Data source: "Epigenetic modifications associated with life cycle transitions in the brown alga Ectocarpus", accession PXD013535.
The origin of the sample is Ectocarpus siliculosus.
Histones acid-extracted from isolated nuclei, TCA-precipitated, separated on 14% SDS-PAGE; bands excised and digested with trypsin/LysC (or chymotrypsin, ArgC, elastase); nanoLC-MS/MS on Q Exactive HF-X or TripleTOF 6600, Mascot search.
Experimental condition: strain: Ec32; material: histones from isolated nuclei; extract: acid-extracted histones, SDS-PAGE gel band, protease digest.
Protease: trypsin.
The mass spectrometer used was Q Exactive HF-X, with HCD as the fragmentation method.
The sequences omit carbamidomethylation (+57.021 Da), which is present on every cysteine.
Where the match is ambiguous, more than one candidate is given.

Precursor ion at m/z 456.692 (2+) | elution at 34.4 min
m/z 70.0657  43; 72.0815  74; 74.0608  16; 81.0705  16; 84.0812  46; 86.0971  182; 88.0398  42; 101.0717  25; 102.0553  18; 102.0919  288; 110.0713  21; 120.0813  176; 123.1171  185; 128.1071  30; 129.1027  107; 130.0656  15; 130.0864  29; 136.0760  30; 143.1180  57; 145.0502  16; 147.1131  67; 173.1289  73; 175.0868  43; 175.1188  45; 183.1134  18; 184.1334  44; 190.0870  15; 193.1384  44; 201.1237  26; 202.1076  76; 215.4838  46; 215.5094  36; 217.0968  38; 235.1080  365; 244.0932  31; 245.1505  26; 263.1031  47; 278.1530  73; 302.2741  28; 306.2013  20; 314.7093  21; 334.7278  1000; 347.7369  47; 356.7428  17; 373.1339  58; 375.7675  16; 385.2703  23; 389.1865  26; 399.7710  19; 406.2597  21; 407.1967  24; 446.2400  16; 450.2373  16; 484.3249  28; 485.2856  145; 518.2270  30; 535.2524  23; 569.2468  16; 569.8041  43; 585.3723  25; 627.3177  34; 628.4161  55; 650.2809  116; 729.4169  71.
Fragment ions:
147.1131  y1
278.1530  y2
407.1967  y3
535.2524  y4
650.2809  y5
263.1031  b2
129.1027  y1-H2O
130.0864  y1-NH3
389.1865  y3-H2O
518.2270  y4-NH3
88.0398  a1
235.1080  a2
373.1339  int DQE
84.0812  K-NH3 immonium
101.0717  Q immonium
102.0553  E immonium
120.0813  F immonium
Proposed peptide: DFDQEMK
Match confidence: probable
PTMs: none; Molecular formula: C38H57N9O15S; Calculated mass: 911.3695 Da; Cleavages seen: 5 of 6; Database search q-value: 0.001; Taxon: Ectocarpus siliculosus; Observed mass: 911.369 Da; Peptide ends: one end was not made by the enzyme